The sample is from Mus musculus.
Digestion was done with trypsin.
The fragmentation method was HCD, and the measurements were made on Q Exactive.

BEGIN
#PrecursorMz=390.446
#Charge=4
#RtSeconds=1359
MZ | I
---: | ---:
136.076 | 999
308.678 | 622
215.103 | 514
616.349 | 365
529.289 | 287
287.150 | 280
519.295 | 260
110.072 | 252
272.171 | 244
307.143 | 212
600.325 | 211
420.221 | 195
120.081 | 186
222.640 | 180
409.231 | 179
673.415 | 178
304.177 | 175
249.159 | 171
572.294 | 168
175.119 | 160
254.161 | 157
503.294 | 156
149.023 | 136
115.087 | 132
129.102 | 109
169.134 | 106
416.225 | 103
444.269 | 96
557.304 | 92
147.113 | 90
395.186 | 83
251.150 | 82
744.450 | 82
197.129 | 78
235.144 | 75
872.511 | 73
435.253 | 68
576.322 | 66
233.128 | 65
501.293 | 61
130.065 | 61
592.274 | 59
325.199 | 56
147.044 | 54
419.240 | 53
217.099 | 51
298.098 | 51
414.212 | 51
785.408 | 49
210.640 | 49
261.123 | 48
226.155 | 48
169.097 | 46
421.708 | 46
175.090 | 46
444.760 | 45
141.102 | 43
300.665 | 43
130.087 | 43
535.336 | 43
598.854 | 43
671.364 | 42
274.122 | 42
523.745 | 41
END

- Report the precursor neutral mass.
  Taking the proton mass 1.00728 off the m/z and then multiplying by 4 gives 1557.755 Da.

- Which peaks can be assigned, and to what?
  imm Y 136.076
imm H 110.072
y2 272.171
y3 409.231
y4 572.294
y1 175.119
y2-H2O 254.161
y9³⁺ 395.186
a2 235.144
y9²⁺ 592.274
internal YLH 414.212
y6 785.408
y5 671.364
y8²⁺ 523.745

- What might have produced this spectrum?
  VYLHC[Carbamidomethyl]TNVYHPR
Match confidence: confident, 99%

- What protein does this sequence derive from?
  Heparanase (Hpse, Q6YGZ1), residues 425 to 436.

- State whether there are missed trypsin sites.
  No missed cleavages.